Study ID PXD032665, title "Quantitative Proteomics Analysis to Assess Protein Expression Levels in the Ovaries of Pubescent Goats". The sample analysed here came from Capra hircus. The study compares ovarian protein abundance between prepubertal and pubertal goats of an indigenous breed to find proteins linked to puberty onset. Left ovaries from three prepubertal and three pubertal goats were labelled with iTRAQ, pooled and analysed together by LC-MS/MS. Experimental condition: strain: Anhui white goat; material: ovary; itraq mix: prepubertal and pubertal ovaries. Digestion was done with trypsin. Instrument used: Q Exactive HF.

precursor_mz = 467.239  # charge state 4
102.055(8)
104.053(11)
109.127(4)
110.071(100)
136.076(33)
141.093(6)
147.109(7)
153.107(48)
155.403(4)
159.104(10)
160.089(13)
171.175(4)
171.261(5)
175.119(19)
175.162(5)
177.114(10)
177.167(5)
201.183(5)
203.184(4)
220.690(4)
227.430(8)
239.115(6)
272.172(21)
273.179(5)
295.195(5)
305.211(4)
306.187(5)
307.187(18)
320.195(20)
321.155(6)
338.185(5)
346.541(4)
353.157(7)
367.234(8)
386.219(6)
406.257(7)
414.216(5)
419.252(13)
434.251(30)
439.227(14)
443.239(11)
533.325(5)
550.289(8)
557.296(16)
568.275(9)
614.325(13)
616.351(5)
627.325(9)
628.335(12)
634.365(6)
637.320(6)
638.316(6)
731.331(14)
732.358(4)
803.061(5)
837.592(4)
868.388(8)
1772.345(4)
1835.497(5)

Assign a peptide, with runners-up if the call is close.
[iTRAQ8plex]-EVTHNIHYETYR
Match confidence: 99%

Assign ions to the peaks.
- 102.06: imm E
- 110.07: imm H
- 136.08: imm Y
- 175.12: y1+
- 239.12: internal TH
- 305.21: intact tag
- 321.16: y2-NH3+
- 338.19: y2+
- 353.16: internal THN
- 386.22: b4++
- 406.26: a1+
- 434.25: b1+
- 439.23: y3+
- 443.24: b5++
- 533.33: b2+
- 568.28: y4+
- 616.35: b3-H2O+
- 634.37: b3+
- 731.33: y5+
- 868.39: y6+

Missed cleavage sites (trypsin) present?
None.

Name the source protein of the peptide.
Neuronal-specific septin-3 (SEPTIN3, A0A8C2PGB6), residues 767 to 778.

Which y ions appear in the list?
y1, y2, y3, y4, y5 and y6.

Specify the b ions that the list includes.
b1, b2, b3, b4 and b5.